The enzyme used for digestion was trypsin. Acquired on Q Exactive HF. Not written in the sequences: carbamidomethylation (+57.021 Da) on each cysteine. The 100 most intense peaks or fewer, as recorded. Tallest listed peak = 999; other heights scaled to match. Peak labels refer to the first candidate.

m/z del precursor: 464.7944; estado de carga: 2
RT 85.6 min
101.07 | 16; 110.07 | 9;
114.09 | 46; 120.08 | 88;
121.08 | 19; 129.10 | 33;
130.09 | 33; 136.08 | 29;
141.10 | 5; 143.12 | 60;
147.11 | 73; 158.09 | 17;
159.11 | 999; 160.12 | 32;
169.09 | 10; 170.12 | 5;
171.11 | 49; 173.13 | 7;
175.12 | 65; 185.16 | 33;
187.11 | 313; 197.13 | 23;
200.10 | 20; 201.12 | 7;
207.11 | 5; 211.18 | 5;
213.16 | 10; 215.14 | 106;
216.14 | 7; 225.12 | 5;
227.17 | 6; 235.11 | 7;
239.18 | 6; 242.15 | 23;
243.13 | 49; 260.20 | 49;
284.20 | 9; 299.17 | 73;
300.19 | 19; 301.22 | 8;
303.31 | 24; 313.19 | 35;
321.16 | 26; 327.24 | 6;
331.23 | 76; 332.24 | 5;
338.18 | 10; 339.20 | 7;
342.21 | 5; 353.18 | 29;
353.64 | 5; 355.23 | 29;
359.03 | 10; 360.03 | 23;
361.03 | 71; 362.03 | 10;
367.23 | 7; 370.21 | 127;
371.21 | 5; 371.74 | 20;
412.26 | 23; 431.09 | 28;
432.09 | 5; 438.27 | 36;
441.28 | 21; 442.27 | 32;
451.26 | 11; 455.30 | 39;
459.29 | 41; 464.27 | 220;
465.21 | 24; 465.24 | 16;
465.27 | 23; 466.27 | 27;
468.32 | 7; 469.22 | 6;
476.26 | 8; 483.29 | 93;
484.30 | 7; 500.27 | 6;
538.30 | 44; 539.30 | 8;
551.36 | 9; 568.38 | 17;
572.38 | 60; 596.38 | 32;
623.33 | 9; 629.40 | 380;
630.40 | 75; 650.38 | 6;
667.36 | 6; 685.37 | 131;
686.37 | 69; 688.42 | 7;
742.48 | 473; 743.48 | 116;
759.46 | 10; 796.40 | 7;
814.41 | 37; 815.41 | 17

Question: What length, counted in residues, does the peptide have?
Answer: Length: 9 residues.

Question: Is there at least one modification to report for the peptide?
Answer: No, none to report.

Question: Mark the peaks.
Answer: y1 = 147.11 | y2 = 260.20 | y3 = 331.23 | y4 = 459.29 | y5 = 572.38 | y6 = 629.40 | y7 = 742.48 | y7++ = 371.74 | b2 = 187.11 | b3 = 300.19 | y1-H2O = 129.10 | y1-NH3 = 130.09 | y4-H2O = 441.28 | y4-NH3 = 442.27 | b4-H2O = 339.20 | a2 = 159.11 | internal LG-CO = 143.12 | internal LG = 171.11 | internal VL-CO = 185.16 | internal QA = 200.10 | internal VL = 213.16 | internal LQ = 242.15 | internal LGL = 284.20 | internal GLQ = 299.17 | internal LQA = 313.19 | internal GLQA = 370.21 | internal LGLQ = 412.26 | imm. Q = 101.07 | a2 isotope = 160.12 | y3 isotope = 332.24 | internal GLQA isotope = 371.21 | y6 isotope = 630.40 | y7 isotope = 743.48

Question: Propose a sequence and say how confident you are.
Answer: SVLGLQALK
Conf.: 0.99

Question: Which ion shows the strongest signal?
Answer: Peak m/z 159.11 -> a2: the first 2 residues (SV), charge 1+, minus CO.

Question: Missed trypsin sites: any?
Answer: Missed cleavages: none.